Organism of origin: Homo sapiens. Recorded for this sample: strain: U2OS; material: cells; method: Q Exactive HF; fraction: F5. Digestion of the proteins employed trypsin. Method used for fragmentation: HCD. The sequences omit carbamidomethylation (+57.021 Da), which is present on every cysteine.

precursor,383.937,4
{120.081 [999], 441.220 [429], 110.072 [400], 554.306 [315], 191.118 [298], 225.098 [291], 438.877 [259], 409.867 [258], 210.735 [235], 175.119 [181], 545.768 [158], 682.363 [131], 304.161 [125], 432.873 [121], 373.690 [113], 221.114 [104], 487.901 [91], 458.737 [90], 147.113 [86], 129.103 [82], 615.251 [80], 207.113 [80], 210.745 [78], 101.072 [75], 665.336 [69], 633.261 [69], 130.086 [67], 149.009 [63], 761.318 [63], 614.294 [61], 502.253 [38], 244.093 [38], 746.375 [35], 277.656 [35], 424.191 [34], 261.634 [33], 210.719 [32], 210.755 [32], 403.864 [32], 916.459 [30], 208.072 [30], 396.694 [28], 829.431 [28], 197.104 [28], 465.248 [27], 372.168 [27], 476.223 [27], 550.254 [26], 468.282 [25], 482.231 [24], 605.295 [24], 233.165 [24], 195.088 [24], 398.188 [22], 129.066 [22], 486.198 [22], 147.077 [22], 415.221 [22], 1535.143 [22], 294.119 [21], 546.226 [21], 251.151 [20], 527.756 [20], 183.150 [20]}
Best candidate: AFSHSSSFQIHER
Confidence in the match: firm, 99%
Elemental formula: C67H97N21O21 | Theoretical neutral mass: 1531.7168 Da | Explained intensity: 72% | Cleavages seen: 12 of 12 | Neutral mass: 1531.719 Da | Stretches of unproven order: none
Peak annotations: 120.081 is immonium F | 441.220 is y3 | 110.072 is immonium H | 554.306 is y4 | 191.118 is a2 | 225.098 is int SH | 438.877 is y11(3+) | 409.867 is y10(3+) | 175.119 is y1 | 545.768 is y9(2+) | 682.363 is y5 | 304.161 is y2 | 221.114 is y3(2+) | 487.901 is y12(3+) | 458.737 is y7(2+) | 101.072 is immonium Q | 665.336 is y5-17 | 614.294 is y10(2+) | 502.253 is y8(2+) | 277.656 is y4(2+) | 424.191 is y3-17 | 916.459 is y7 | 829.431 is y6 | 197.104 is int SH-28 | 372.168 is int FSH | 605.295 is y10-18(2+) | 415.221 is y6(2+) | 251.151 is int IH